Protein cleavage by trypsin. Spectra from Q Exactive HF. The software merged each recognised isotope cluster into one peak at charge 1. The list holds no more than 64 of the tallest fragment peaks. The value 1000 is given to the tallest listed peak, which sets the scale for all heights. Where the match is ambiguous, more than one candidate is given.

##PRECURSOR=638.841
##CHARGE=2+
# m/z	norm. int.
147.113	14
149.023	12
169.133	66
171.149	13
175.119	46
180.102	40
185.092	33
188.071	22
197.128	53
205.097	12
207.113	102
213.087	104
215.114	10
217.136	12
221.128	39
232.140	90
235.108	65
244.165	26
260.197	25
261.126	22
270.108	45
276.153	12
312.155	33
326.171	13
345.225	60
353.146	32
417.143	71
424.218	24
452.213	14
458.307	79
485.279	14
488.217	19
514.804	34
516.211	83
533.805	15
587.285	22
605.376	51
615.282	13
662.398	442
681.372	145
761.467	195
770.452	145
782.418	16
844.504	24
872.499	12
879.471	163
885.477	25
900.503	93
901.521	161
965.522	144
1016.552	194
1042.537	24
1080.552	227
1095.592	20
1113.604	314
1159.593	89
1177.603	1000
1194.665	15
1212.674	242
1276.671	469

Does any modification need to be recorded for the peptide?
Affirmative: oxidation on M5.

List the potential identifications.
VPDGM[Oxidation]VGFIIGR [99%]

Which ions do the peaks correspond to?
175.119 → y1
232.140 → y2
345.225 → y3
458.307 → y4
605.376 → y5
662.398 → y6
761.467 → y7
965.522 → y9
1080.552 → y10
1177.603 → y11
197.128 → b2
312.155 → b3
516.211 → b5
615.282 → b6
215.114 → y2-NH3
844.504 → y8-CH4SO
901.521 → y9-CH4SO
1016.552 → y10-CH4SO
1113.604 → y11-CH4SO
1159.593 → y11-H2O
452.213 → b5-CH4SO
169.133 → a2
488.217 → a5
587.285 → a6
1276.671 → prec
185.092 → internal-PD-CO
205.097 → internal-GF
213.087 → internal-PD
270.108 → internal-PDG
417.143 → internal-PDGM[Oxidation]